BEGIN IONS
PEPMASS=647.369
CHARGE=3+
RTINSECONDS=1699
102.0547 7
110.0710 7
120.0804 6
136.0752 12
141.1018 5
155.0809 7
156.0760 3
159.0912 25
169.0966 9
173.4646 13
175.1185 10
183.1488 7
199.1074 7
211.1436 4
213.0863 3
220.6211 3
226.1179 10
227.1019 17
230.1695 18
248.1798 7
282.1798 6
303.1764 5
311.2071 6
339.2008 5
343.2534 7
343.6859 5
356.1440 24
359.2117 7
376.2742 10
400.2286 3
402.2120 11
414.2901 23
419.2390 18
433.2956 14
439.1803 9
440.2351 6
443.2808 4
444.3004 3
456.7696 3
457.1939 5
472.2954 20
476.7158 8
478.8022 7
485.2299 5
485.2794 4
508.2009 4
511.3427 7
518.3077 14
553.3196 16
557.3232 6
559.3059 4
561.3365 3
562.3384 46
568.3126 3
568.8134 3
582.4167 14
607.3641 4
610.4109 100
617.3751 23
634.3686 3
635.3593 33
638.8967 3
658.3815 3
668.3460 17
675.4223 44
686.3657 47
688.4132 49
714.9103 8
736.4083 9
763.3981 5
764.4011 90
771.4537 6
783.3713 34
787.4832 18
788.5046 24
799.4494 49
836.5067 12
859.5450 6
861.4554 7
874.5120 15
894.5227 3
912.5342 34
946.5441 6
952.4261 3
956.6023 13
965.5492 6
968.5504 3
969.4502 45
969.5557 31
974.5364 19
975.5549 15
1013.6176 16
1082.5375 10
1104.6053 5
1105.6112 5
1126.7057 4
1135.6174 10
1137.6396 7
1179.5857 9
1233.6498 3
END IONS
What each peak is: 175.1185 = y1+ +R, 419.2390 = y3+ +PF, 518.3077 = y4+ +V, 617.3751 = y5+ +V, 688.4132 = y6+ +A, 787.4832 = y7+ +V, 874.5120 = y8+ +S, 975.5549 = y9+ +T, 1104.6053 = y10+ +E, 1233.6498 = y11+ +E, 343.2534 = b1+ +(tmt)-L, 414.2901 = b2+ +A, 511.3427 = b3+ +P, 610.4109 = b4+ +V, 836.5067 = b6+ +PE, 965.5492 = b7+ +E, 402.2120 = y3-NH3+, 1135.6174 = b9-H2O+, 582.4167 = a4+, 356.1440 = internal PEE, 457.1939 = internal PEET, 102.0547 = Imm-E, 120.0804 = Imm-F, 230.1695 = cleaved tag, 1105.6112 = y10+ 13C
Top candidate: (tmt)-LAPVPEETSVAVVPFR (99%)
Modifications: a TMT 6/10/11-plex tag on the N-terminus; Molecular formula: C87[13C]4H147N20[15N]O25; Explained intensity: 31%; Taxon: Chaetomium thermophilum; Neutral mass: 1939.085 Da

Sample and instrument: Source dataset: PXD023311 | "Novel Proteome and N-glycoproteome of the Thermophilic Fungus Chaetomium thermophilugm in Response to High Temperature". Taxon: Thermochaetoides thermophila. The sample: strain: CGMCC 3.17990; material: mycelium; medium: CCM medium; time: 3 days growth; temperature: 30, 50 and 55 °C mixed in one TMT set; fraction: 7. The protein sample was treated with trypsin for digestion. Tandem mass spectra were obtained on Q Exactive Plus by means of HCD fragmentation.